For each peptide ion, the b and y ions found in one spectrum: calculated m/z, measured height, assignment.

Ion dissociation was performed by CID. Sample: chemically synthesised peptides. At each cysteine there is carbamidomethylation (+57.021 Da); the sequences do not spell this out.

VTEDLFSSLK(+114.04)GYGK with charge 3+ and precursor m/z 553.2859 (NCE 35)
(729.37, 999) y12++
(779.89, 599) y13++
(424.22, 120) y4
(664.85, 70) y11++
(666.36, 70) y5
(201.12, 60) b2
(477.26, 50) y8++
(433.74, 40) y7++
(607.33, 30) y10++
(953.51, 30) y8
(204.13, 20) y2
(390.22, 20) y6++
(705.35, 20) b6
(866.47, 20) y7
(333.68, 10) y5++
(367.20, 10) y3
(445.19, 10) b4
(756.37, 10) b13++

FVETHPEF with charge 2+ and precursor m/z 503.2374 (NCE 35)
(759.33, 999) y6
(840.39, 559) b7
(429.70, 529) y7++
(420.70, 470) b7++
(166.09, 310) y1
(247.14, 300) b2
(392.18, 250) y3
(630.29, 170) y5
(265.12, 90) y4++
(477.23, 90) b4
(614.29, 90) b5
(376.19, 70) b3
(356.18, 60) b6++
(711.35, 50) b6
(858.40, 50) y7
(529.24, 30) y4
(380.17, 20) y6++
(295.13, 10) y2

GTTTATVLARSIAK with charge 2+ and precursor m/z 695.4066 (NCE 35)
(958.60, 999) y9
(758.49, 959) y7
(1172.66, 699) b12
(645.40, 659) y6
(857.56, 609) y8
(1243.70, 609) b13
(1029.64, 380) y10
(565.85, 360) y11++
(616.37, 350) y12++
(666.90, 320) y13++
(574.37, 310) y5
(972.55, 240) b10
(515.32, 190) y10++
(1059.58, 190) b11
(418.27, 180) y4
(479.81, 150) y9++
(1130.69, 150) y11
(218.15, 110) y2
(586.84, 100) b12++
(530.29, 90) b11++
(622.35, 90) b13++
(533.26, 80) b6
(632.33, 70) b7
(816.45, 60) b9
(361.17, 50) b4
(432.21, 50) b5
(486.78, 50) b10++
(331.23, 40) y3
(429.28, 30) y8++
(745.41, 30) b8
(1231.74, 30) y12
(379.75, 10) y7++

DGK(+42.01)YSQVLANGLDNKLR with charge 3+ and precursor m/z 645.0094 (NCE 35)
(795.93, 999) y14++
(714.40, 300) y13++
(343.16, 180) b3
(606.86, 70) y11++
(670.89, 60) y12++
(557.32, 40) y10++
(506.22, 20) b4
(530.34, 20) y4
(880.99, 20) y15++
(465.26, 10) y8++
(500.78, 10) y9++

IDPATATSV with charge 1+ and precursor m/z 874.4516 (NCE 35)
(646.34, 999) y7
(757.37, 849) b8
(670.34, 759) b7
(569.29, 509) b6
(498.26, 110) b5
(478.25, 90) y5
(761.37, 20) y8
(306.17, 10) y3
(397.21, 10) b4
(549.29, 10) y6

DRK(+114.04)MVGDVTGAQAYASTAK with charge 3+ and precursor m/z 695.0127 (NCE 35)
(622.81, 999) b11++
(839.43, 729) y8
(722.35, 709) b13++
(558.78, 659) b9++
(640.33, 589) y6
(967.48, 579) y10
(686.84, 519) b12++
(711.37, 500) y7
(508.25, 450) b8++
(534.77, 360) y11++
(670.33, 360) y14++
(933.44, 360) b17++
(968.96, 360) b18++
(803.89, 310) b14++
(1068.53, 310) y11
(455.74, 260) y9++
(587.29, 260) b10++
(458.72, 230) b7++
(882.92, 230) b16++
(744.38, 220) b5
(477.27, 200) y5
(910.46, 190) y9
(406.23, 170) y4
(584.30, 170) y12++
(1015.50, 170) b8
(356.19, 160) y7++
(916.43, 150) b7
(645.31, 140) b4
(401.21, 130) b6++
(420.22, 110) y8++
(514.27, 110) b3
(785.38, 110) y16++
(272.14, 100) b2
(484.25, 100) y10++
(319.20, 90) y3
(372.69, 70) b5++
(719.86, 70) y15++
(1116.55, 70) b9
(1244.61, 60) b11
(218.15, 50) y2
(801.40, 50) b6
(906.45, 50) y17++
(257.64, 40) b3++
(984.50, 40) y18++
(320.67, 30) y6++
(1167.60, 30) y12
(203.62, 20) y4++
(1173.57, 20) b10
(1339.65, 20) y14
(323.16, 10) b4++

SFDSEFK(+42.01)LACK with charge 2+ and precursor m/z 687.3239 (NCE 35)
(808.44, 999) y6
(491.26, 859) y4
(1139.54, 799) y9
(661.37, 669) y5
(378.18, 579) y3
(307.14, 549) y2
(883.38, 539) b7
(1067.50, 460) b9
(1227.54, 460) b10
(996.47, 450) b8
(1024.51, 440) y8
(570.27, 290) y9++
(937.48, 280) y7
(566.21, 250) b5
(643.81, 210) y10++
(350.13, 180) b3
(713.28, 170) b6
(235.11, 160) b2
(614.27, 130) b10++
(437.17, 110) b4
(512.76, 70) y8++
(498.74, 60) b8++
(534.26, 50) b9++
(469.24, 40) y7++
(404.72, 30) y6++
(331.19, 20) y5++
(442.20, 20) b7++